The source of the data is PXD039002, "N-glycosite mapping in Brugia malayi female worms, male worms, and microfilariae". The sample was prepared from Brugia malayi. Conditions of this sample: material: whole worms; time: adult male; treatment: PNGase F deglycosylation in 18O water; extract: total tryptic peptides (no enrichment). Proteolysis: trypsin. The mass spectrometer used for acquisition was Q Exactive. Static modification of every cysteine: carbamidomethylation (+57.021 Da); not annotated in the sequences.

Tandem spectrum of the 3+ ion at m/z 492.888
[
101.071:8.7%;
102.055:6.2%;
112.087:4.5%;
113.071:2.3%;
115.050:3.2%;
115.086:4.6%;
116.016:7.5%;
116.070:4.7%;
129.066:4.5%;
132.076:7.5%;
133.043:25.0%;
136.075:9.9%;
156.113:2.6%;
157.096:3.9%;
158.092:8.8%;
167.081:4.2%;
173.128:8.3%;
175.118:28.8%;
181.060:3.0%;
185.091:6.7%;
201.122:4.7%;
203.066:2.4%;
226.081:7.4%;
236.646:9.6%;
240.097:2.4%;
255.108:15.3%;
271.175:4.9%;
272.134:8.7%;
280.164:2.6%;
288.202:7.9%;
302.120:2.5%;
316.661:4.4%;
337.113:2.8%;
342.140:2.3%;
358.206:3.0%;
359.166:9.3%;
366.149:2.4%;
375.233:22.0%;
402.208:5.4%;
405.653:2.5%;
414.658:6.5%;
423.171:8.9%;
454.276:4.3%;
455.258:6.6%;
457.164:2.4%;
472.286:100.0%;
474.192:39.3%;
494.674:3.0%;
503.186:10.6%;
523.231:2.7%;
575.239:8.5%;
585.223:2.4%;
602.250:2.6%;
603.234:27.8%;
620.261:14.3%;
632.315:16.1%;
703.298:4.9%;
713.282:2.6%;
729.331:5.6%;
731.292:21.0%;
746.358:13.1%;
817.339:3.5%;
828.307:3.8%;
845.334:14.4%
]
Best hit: DRSDEQNCPSLR (near certain, 99%)
Modifications: only the fixed ones
Elemental formula: C56H93N21O24S
Theoretical neutral mass: 1475.6423 Da
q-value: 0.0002
Neutral mass: 1475.642 Da
Peak identities:
175.12 → y(1)
288.20 → y(2)
375.23 → y(3)
472.29 → y(4)
236.65 → y(4)²⁺
632.32 → y(5)
316.66 → y(5)²⁺
746.36 → y(6)
272.13 → b(2)
359.17 → b(3)
474.19 → b(4)
603.23 → b(5)
302.12 → b(5)²⁺
731.29 → b(6)
366.15 → b(6)²⁺
845.33 → b(7)
423.17 → b(7)²⁺
503.19 → b(8)²⁺
158.09 → y(1)-NH3
271.18 → y(2)-NH3
358.21 → y(3)-NH3
454.28 → y(4)-H2O
455.26 → y(4)-NH3
729.33 → y(6)-NH3
255.11 → b(2)-NH3
342.14 → b(3)-NH3
457.16 → b(4)-NH3
585.22 → b(5)-H2O
713.28 → b(6)-H2O
828.31 → b(7)-NH3
414.66 → b(7)-NH3²⁺
494.67 → b(8)-NH3²⁺
575.24 → a(5)
703.30 → a(6)
817.34 → a(7)
157.10 → PS-CO internal
167.08 → PS-H2O internal
173.13 → SL-CO internal
185.09 → PS internal
201.12 → SL internal
203.07 → SD internal
101.07 → immonium Q
102.06 → immonium E
112.09 → immonium R-NH3
133.04 → immonium C(cam)